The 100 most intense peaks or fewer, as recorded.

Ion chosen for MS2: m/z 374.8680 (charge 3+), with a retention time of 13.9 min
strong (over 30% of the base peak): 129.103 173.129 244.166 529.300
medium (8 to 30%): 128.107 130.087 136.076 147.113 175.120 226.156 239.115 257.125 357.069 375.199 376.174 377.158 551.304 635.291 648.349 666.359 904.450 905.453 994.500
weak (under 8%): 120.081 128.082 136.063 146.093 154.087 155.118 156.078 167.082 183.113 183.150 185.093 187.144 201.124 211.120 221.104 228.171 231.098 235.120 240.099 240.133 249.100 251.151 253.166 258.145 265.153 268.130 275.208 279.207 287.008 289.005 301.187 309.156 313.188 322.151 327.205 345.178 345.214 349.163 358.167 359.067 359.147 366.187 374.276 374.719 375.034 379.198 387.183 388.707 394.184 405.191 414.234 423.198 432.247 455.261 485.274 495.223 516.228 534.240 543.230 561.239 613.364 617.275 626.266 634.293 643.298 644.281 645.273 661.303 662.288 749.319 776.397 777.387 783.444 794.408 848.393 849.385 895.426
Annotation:
mz,ion
173.129,a_2
129.103,y_1-18
529.300,y_5
244.166,y_2
147.113,y_1
130.087,y_1-17
666.359,y_6
226.156,y_2-18
648.349,y_6-18
257.125,internal QQ
201.124,b_2
394.184,internal QQH
432.247,y_4
235.120,internal HP
345.214,y_3
777.387,y_7-17
265.153,y_5^2
183.113,b_2-18
327.205,y_3-18
185.093,internal PS
167.082,internal PS-18
414.234,y_4-18
423.198,internal HPST
388.707,y_7-18^2
301.187,a_3
322.151,internal HPS
Suggested sequence: TVQQHPSTPK
Confidence in the match: near certain, 99%
Mods: none | Calculated mass: 1121.5829 Da | Error: -0.7 ppm | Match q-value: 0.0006 | Species: Homo sapiens | Order not fixed by the main ion series: T1-V2

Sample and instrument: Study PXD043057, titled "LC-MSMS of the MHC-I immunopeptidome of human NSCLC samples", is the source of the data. Organism of origin: Homo sapiens. Proteogenomic study of the MHC class I immunopeptidome of primary non-small cell lung cancer tumors, using sample-specific RNA-seq databases to identify MHC I-associated peptides and classify them as mutated or unmutated tumor antigens. All runs are tumor samples from individual patients, some injected twice, with no treatment or control groups. Conditions of this sample: material: lung tumor tissue; clinical group: non-small cell lung carcinoma; extract: MHC class I immunoprecipitation (W6/32), eluted peptides. No protease was added before measurement. Instrument used: orbitrap.